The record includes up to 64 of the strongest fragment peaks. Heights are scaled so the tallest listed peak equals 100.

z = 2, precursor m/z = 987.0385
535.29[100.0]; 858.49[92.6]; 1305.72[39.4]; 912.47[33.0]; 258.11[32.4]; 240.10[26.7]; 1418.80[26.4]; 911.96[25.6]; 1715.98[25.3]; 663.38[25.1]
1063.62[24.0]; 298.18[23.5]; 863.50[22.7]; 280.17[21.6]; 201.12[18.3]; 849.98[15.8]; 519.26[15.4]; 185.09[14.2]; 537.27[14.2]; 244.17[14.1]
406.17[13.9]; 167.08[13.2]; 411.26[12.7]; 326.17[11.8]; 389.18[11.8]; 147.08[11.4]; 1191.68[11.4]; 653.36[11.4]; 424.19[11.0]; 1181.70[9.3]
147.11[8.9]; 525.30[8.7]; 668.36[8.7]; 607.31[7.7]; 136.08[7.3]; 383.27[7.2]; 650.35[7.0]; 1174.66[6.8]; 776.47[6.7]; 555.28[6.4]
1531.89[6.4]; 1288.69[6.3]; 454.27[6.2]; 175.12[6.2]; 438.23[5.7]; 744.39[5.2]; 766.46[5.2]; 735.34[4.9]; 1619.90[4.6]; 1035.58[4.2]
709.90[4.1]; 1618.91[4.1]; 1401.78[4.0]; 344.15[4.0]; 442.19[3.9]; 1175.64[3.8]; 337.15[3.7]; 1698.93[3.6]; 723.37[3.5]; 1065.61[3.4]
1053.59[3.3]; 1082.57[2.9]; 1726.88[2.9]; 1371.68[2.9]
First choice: EQPSLLNQSLSLKPYQK (confidence 99%)
Modifications: none | Formula: C88H145N23O28 | Calculated mass: 1972.0629 Da | Error: -0.3 ppm | Intensity explained: 78% | Bonds covered: 14 of 16 | From protein: SWI/SNF-related matrix-associated actin-dependent regulator of chromatin subfamily A containing DEAD/H box 1 (Smarcad1, Q04692) | Species: Mus musculus | Neutral mass: 1972.062 Da | Order taken from the database: E1-Q2, S9-L10
Peak assignments: 136.08 = Imm-Y; 147.11 = y1+; 167.08 = internal-PS-H2O; 185.09 = internal-PS; 201.12 = internal-SL; 240.10 = b2-H2O+; 258.11 = b2+; 280.17 = internal-PSL-H2O; 298.18 = internal-PSL; 337.15 = b3-H2O+; 389.18 = internal-PYQ; 411.26 = internal-PSLL; 424.19 = b4-H2O+; 438.23 = y3+; 442.19 = b4+; 525.30 = internal-PSLLN; 535.29 = y4+; 537.27 = b5-H2O+; 555.28 = b5+; 650.35 = b6-H2O+; 653.36 = y11++; 663.38 = y5+; 668.36 = b6+; 709.90 = y12++; 766.46 = y13++; 776.47 = y6+; 849.98 = y15-NH3++; 858.49 = y15++; 863.50 = y7+; 1063.62 = y9+; 1174.66 = y10-NH3+; 1191.68 = y10+; 1288.69 = y11-NH3+; 1305.72 = y11+; 1401.78 = y12-NH3+; 1418.80 = y12+; 1531.89 = y13+; 1618.91 = y14+; 1619.90 = y14+ 13C; 1698.93 = b15+; 1715.98 = y15+

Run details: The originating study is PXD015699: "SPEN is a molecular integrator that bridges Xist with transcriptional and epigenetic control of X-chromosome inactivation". Origin (species): Mus musculus. Recorded for this sample: material: nuclear extract; extract: GFP-trap immunoprecipitate. Digestion enzyme: trypsin. Note that the data were acquired on Q Exactive HF-X with HCD fragmentation.